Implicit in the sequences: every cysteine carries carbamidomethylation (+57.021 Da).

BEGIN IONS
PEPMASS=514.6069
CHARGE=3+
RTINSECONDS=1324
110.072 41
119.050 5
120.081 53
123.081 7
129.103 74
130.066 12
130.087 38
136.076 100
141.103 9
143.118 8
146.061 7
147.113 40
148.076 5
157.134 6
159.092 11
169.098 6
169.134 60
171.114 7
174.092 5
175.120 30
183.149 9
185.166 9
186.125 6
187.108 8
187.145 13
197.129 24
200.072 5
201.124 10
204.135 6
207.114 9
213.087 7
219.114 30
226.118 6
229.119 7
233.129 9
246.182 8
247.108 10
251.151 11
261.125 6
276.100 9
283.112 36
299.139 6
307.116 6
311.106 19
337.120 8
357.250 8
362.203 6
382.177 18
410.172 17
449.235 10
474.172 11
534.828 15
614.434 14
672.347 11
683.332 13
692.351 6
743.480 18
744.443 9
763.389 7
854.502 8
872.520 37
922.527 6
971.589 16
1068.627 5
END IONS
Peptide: M[Oxidation]YYPVEEIRVVK (very strong)
Modified residues: oxidation on M1
Mass error: +1.9 ppm
Matched intensity: 45%
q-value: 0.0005
From protein: DNA-directed RNA polymerase subunit beta (rpoB, A0A0K2GAJ6)
Residues: 229-240
Species: Nitrospira moscoviensis
Observed mass: 1540.799 Da
Annotated peaks:
- imm(Y), 136.076
- y1-H2O, 129.103
- y1, 147.113
- y1-NH3, 130.087
- y7, 872.520
- a2, 283.112
- b2, 311.106
- y6, 743.480
- b3-CH4SO, 410.172
- y8, 971.589
- y9++, 534.828
- y5, 614.434
- b3, 474.172
- b2-CH4SO, 247.108
- y2, 246.182
- y7-H2O, 854.502
- y9, 1068.627

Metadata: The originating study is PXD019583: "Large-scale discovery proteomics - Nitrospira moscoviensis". This sample is of Nitrospira moscoviensis origin. The sample: strain: M-1; genome: NZ_CP011801.1; material: cells; medium: NOB mineral salts medium with nitrite; setting: membrane bioreactor, steady state; extract: membrane protein fraction (DDM solubilised). Cleaved with trypsin. Tandem mass spectra were obtained on Q Exactive.